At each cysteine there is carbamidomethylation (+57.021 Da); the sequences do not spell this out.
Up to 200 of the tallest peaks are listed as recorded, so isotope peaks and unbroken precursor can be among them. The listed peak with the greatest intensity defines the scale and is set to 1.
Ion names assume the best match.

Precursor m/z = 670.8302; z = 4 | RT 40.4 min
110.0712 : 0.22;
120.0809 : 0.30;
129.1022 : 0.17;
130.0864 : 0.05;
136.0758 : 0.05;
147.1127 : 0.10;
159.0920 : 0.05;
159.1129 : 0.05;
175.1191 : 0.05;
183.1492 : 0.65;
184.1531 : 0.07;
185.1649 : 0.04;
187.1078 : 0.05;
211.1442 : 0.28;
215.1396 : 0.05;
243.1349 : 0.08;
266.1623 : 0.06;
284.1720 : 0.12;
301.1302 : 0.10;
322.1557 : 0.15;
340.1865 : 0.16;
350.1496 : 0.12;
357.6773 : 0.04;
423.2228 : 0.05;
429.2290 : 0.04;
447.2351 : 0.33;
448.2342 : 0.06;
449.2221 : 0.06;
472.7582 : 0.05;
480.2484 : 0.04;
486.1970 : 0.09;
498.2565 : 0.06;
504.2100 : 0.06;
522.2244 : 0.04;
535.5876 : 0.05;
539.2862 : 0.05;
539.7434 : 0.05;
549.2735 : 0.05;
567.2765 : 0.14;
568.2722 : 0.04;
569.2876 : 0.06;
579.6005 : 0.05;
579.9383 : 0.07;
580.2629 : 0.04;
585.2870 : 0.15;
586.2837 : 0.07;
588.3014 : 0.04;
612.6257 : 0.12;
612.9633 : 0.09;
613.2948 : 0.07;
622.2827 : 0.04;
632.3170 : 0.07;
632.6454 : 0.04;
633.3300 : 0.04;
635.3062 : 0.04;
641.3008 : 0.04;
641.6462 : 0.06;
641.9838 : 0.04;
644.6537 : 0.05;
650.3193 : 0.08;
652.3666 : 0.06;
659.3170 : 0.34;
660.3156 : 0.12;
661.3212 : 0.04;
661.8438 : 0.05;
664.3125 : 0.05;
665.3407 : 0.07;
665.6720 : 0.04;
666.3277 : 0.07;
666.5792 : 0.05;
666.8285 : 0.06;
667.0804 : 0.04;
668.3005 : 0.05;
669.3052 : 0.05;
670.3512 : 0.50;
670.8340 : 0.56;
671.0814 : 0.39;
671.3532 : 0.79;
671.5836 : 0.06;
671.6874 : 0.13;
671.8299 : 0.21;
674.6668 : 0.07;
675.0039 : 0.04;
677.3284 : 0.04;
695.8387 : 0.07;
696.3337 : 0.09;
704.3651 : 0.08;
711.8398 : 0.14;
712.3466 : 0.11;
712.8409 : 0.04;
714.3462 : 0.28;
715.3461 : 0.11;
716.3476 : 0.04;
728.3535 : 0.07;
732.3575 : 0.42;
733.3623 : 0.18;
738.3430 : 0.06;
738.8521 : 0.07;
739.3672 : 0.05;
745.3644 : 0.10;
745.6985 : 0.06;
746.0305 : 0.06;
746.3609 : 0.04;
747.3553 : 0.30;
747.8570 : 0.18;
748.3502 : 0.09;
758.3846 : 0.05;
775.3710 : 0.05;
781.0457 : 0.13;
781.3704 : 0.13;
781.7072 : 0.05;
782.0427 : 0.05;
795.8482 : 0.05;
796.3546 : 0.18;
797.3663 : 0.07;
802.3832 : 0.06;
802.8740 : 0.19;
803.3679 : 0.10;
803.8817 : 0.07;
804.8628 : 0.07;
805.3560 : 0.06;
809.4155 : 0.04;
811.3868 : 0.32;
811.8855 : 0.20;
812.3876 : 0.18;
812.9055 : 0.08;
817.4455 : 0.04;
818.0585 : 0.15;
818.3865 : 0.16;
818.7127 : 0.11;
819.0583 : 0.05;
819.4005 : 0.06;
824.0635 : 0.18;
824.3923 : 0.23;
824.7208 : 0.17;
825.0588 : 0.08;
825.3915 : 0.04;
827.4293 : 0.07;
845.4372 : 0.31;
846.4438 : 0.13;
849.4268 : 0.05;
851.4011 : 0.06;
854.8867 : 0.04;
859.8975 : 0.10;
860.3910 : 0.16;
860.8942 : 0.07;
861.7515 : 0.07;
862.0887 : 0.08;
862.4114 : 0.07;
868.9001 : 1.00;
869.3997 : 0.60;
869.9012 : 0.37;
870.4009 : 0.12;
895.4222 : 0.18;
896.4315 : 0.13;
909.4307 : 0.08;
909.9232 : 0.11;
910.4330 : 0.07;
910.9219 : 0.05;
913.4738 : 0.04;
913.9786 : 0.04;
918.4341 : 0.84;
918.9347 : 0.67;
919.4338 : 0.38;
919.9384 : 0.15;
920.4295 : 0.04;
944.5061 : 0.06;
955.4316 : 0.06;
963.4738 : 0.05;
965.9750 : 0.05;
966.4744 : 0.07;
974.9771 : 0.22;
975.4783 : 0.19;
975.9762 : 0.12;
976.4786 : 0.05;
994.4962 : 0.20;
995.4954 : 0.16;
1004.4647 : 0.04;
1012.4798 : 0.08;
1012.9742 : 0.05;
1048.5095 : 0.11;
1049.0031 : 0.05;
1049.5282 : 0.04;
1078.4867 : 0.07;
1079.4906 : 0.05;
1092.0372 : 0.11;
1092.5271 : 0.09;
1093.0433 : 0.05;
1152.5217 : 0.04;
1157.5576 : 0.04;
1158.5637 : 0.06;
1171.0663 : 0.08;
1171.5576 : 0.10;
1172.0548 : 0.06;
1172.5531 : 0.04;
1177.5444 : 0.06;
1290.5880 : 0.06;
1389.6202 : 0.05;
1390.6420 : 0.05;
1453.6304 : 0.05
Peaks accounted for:
* 110.07 = immonium H
* 120.08 = immonium F
* 129.10 = y1-H2O
* 130.09 = y1-NH3
* 136.08 = immonium Y
* 147.11 = y1
* 183.15 = a2
* 184.15 = a2 13C
* 211.14 = b2
* 215.14 = int(LE-CO)
* 243.13 = int(LE)
* 266.16 = y2-H2O
* 284.17 = y2
* 301.13 = int(YH)
* 340.19 = b3
* 447.24 = y3
* 448.23 = y3 13C
* 480.25 = b5-H2O
* 498.26 = b5
* 567.28 = b6-H2O
* 579.60 = y14³⁺
* 579.94 = y14³⁺ 13C
* 585.29 = b6
* 588.30 = b16³⁺
* 612.63 = y15³⁺
* 612.96 = y15³⁺ 13C
* 613.29 = y15³⁺ 13C2
* 641.30 = y5-H2O
* 641.65 = b17³⁺
* 641.98 = b17³⁺ 13C
* 650.32 = y16³⁺
* 659.32 = y5
* 660.32 = y5 13C
* 661.32 = y5 13C2
* 666.33 = parent-H2O⁴⁺
* 666.58 = parent-NH3⁴⁺
* 666.83 = parent-NH3⁴⁺ 13C
* 667.08 = parent-NH3⁴⁺ 13C2
* 670.83 = parent⁴⁺
* 671.08 = parent⁴⁺ 13C
* 674.67 = b18³⁺
* 675.00 = b18³⁺ 13C
* 704.37 = a7
* 711.84 = y11²⁺
* 712.35 = y11²⁺ 13C
* 714.35 = b7-H2O
* 715.35 = b7-H2O 13C
* 716.35 = b7-H2O 13C2
* 728.35 = y18³⁺
* 732.36 = b7
* 733.36 = b7 13C
* 745.36 = b20³⁺
* 745.70 = b20³⁺ 13C
* 746.03 = b20³⁺ 13C2
* 746.36 = b20³⁺ 13C3
* 747.36 = y12²⁺
* 747.86 = y12²⁺ 13C
* 758.38 = y6
* 781.05 = y20³⁺
* 802.38 = y13-H2O²⁺
* 802.87 = y13-NH3²⁺
* 811.39 = y13²⁺
* 811.89 = y13²⁺ 13C
* 812.39 = y13²⁺ 13C2
* 817.45 = a8
* 824.06 = y21³⁺
* 824.39 = y21³⁺ 13C
* 824.72 = y21³⁺ 13C2
* 825.06 = y21³⁺ 13C3
* 827.43 = b8-H2O
* 845.44 = b8
* 846.44 = b8 13C
* 859.90 = y14-H2O²⁺
* 860.39 = y14-NH3²⁺
* 860.89 = y14-NH3²⁺ 13C
* 861.75 = y22³⁺
* 862.09 = y22³⁺ 13C
* 868.90 = y14²⁺
* 869.40 = y14²⁺ 13C
* 869.90 = y14²⁺ 13C2
* 870.40 = y14²⁺ 13C3
* 909.43 = y15-H2O²⁺
* 909.92 = y15-NH3²⁺
* 910.43 = y15-NH3²⁺ 13C
* 918.43 = y15²⁺
* 918.93 = y15²⁺ 13C
* 919.43 = y15²⁺ 13C2
* 919.94 = y15²⁺ 13C3
* 944.51 = b9
* 965.98 = y16-H2O²⁺
* 966.47 = y16-H2O²⁺ 13C
* 974.98 = y16²⁺
* 975.48 = y16²⁺ 13C
* 975.98 = y16²⁺ 13C2
* 976.48 = y16²⁺ 13C3
* 1048.51 = y17²⁺
* 1049.00 = y17²⁺ 13C
* 1152.52 = y9
* 1171.07 = y20²⁺
* 1171.56 = y20²⁺ 13C
* 1172.05 = y20²⁺ 13C2
* 1172.55 = y20²⁺ 13C3
Sequences that fit: {"PLEGTSFIVDQANRPHCVPDYHK": "99%"}
PTMs: only the fixed ones; Chemical formula: C118H178N34O36S; Calculated monoisotopic mass: 2679.2864 Da; Explained intensity: 67%; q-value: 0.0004; From protein: Zyxin (ZYX, Q15942); Protein's organism: Homo sapiens; Precursor neutral mass: 2679.292 Da

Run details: Species of origin: Homo sapiens. The sample: material: colon biopsy tissue; clinical group: severe ulcerative colitis; treatment: none (no infliximab history). Protein cleavage by trypsin. The measurements used Orbitrap Exploris 480 as the mass spectrometer and HCD for fragmentation.